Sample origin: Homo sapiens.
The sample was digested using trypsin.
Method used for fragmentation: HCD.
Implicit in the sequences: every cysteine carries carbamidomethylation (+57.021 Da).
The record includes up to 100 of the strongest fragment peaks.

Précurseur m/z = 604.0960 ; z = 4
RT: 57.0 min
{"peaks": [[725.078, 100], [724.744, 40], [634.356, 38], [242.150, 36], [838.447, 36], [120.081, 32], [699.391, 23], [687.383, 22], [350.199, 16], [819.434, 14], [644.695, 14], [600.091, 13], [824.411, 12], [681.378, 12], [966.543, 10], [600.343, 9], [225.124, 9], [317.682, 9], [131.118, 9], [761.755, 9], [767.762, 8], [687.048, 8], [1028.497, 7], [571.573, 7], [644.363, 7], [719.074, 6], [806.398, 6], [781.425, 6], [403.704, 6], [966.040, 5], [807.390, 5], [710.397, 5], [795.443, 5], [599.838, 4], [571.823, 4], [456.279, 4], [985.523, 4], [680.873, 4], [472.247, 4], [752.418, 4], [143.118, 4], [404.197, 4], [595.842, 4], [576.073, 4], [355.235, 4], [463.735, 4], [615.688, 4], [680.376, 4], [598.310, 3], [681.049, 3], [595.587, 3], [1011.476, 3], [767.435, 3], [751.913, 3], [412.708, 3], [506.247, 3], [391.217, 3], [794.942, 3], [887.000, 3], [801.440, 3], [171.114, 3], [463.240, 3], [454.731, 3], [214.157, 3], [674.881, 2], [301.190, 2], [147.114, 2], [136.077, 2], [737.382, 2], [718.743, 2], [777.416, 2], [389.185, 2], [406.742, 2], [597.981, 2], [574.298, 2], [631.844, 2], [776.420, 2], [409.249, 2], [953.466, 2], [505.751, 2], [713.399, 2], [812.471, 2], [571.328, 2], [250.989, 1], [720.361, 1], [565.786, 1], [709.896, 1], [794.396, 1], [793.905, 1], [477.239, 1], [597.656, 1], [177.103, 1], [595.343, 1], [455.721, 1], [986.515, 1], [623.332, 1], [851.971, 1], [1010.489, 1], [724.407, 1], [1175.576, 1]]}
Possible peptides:
* LQLQSAAITKYVADVLPGKNQR | fairly high, 90%
Modified residues: none; Elemental formula: C107H181N31O32; Precursor error: +2.5 ppm; Intensity explained: 47%; Protein: B box and SPRY domain-containing protein (BSPRY, Q5W0U4); Protein positions: 77-98; Species: Homo sapiens; Measured neutral mass: 2412.355 Da; Stretches of unproven order: S5-A6, A7-I8, T9-K10, Y11-D14, P17-R22
Marked peaks: 699.391 is y6; 350.199 is y6^2; 812.471 is y7; 406.742 is y7^2; 456.279 is y8^2; 680.376 is y12^2; 794.942 is y14^2; 887.000 is y16^2; 966.040 is y18^2; 644.363 is y18^3; 687.048 is y19^3; 724.744 is y20^3; 767.435 is y21^3; 242.150 is b2; 355.235 is b3; 751.913 is b14^2; 801.440 is b15^2; 795.443 is y7-17; 225.124 is b2-17; 600.343 is b11-18^2; 214.157 is a2; 599.838 is precursor-17^4; 136.077 is imm. Y; 644.695 is y18^3 isotope; 680.873 is y12^2 isotope; 725.078 is y20^3 isotope; 752.418 is b14^2 isotope; 767.762 is y21^3 isotope; 966.543 is y18^2 isotope